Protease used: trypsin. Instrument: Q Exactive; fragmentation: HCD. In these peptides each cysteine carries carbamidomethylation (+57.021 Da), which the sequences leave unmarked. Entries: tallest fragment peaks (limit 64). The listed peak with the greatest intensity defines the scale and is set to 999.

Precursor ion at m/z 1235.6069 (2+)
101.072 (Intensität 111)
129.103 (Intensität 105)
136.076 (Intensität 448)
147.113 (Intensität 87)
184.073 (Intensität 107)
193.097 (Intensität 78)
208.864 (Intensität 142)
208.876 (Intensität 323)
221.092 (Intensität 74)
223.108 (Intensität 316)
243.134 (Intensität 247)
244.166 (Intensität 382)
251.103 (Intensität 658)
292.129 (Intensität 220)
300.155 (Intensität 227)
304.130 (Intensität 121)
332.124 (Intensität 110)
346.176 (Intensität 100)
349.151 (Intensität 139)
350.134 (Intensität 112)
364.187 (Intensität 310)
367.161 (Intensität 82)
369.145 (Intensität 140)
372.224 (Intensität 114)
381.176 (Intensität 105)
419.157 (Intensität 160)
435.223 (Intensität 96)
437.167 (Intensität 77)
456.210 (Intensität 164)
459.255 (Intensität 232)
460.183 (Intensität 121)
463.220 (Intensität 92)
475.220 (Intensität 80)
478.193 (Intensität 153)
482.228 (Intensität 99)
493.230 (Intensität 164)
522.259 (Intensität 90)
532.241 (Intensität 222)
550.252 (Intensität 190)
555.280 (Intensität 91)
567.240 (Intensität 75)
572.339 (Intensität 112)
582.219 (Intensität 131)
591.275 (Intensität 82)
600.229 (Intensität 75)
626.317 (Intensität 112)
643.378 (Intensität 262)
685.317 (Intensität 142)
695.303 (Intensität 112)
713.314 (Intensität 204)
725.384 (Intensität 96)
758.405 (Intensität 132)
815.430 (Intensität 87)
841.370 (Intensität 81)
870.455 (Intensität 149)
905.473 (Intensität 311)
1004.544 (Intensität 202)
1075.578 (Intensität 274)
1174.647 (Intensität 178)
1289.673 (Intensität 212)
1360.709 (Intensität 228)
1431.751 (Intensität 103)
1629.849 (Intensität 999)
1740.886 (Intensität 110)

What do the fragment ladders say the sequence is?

The precursor at m/z 1235.6069, charge 2+, has a neutral mass of 2469.199 Da.

With water plus a proton (19.018) as the starting point, the y ladder from the C-terminus reads:
y1 147.113: +128.095 = K
y2 244.166: +97.053 = P
y 372.224: +128.058 = a gap that may be Q, or A + G (this step gives no order)
y 459.255: +87.031 = S
y 572.339: +113.084 = L/I
y 643.378: +71.039 = A
y 758.405: +115.027 = D
y 905.473: +147.068 = F
y 1004.544: +99.071 = V
y 1075.578: +71.034 = A
y 1174.647: +99.069 = V
y 1289.673: +115.026 = D
y 1360.709: +71.036 = A
y 1431.751: +71.042 = A
y 1629.849: +198.098 = a gap that may be P + T (this step gives no order)
Difference between MH+ and the last y ion: 840.36 = an unassigned stretch

b ladder as read from the N-terminus, with a proton (1.007) as the base:
b2 251.103: +250.096 = a gap that may be S + Y (this step gives no order)
b3 364.187: +113.084 = L/I
b4 493.230: +129.043 = E
b5 550.252: +57.022 = G
b6 713.314: +163.062 = Y
b7 841.370: +128.056 = Q

Together the steps give {250.096}LEGYQ{198.098}AADVAVFDALS{128.058}PK, with each open stretch written as its mass. L = Leu or Ile.

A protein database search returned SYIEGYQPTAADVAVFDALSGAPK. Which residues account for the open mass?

SY weighs 250.095, for the gap of 250.096.
PT weighs 198.100, for the gap of 198.098.
GA weighs 128.059, for the gap of 128.058.
Peptide mass: 2469.206 Da (calculated).

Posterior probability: 0.99
Annotated peaks: 1629.849 (y17), 251.103 (b2), 136.076 (imm Y), 244.166 (y2), 223.108 (a2), 905.473 (y9), 364.187 (b3), 1075.578 (y11), 643.378 (y7), 243.134 (int IE), 459.255 (y5), 1360.709 (y14), 300.155 (int IEG), 532.241 (b5-H2O), 292.129 (int YQ), 1289.673 (y13), 713.314 (b6), 1004.544 (y10), 550.252 (b5), 1174.647 (y12), 493.230 (b4), 456.210 (int PTAAD), 478.193 (int EGYQ), 870.455 (y18-H2O 2+), 685.317 (a6), 349.151 (int GYQ), 758.405 (y8), 372.224 (y4), 350.134 (int EGY), 572.339 (y6), 695.303 (b6-H2O), 101.072 (imm Q), 1740.886 (y18-NH3), 332.124 (int EGY-H2O), 129.103 (y1-H2O), 1431.751 (y15), 346.176 (b3-H2O), 463.220 (int YIEG), 555.280 (int PTAADV), 522.259 (a5), 147.113 (y1), 815.430 (y17 2+), 841.370 (b7), 475.220 (b4-H2O), 193.097 (int GY-CO), 221.092 (int GY)